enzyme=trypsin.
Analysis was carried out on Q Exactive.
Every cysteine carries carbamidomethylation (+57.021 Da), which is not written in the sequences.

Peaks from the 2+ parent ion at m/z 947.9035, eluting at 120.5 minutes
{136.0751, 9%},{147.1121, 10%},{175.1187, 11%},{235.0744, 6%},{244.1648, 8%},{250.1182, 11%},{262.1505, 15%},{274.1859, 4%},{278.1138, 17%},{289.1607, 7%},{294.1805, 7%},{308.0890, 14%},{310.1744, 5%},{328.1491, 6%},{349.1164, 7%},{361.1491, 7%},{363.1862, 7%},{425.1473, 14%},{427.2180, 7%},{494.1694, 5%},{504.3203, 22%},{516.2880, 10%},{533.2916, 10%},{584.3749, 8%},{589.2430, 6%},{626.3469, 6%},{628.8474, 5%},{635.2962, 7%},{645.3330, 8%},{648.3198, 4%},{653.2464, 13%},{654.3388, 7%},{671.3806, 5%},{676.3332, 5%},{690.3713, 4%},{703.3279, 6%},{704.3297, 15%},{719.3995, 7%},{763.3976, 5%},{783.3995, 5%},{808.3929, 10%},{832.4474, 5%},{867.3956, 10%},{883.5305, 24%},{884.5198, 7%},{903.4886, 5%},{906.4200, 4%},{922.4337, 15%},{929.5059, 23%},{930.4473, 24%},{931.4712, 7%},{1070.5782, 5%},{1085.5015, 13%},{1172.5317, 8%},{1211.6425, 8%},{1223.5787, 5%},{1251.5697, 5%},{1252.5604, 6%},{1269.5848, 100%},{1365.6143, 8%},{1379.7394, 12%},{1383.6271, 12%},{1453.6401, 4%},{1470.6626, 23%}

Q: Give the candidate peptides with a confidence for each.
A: NYM(ox)SNPSYNYEQVNR
Posterior probability: 99%

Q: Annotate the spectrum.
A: 136.0751: imm Y | 175.1187: y(1) | 235.0744: internal-M(ox)S | 250.1182: a(2) | 278.1138: b(2) | 289.1607: y(2) | 349.1164: internal-M(ox)SN | 361.1491: b(3)-CH4SO | 425.1473: b(3) | 494.1694: b(4)-H2O | 516.2880: y(4) | 635.2962: y(10)++ | 645.3330: y(5) | 808.3929: y(6) | 922.4337: y(7) | 1085.5015: y(8) | 1172.5317: y(9) | 1251.5697: y(10)-H2O | 1252.5604: y(10)-NH3 | 1269.5848: y(10) | 1365.6143: y(11)-H2O | 1383.6271: y(11) | 1453.6401: y(12)-NH3 | 1470.6626: y(12)

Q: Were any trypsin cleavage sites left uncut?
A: No site was missed.

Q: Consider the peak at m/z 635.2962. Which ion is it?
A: Identity of m/z 635.2962: y(10)++ - the last 10 residues (PSYNYEQVNR), charge 2+.

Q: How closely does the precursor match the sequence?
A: Since the calculated m/z is 947.9049, the error works out to -1.4 ppm.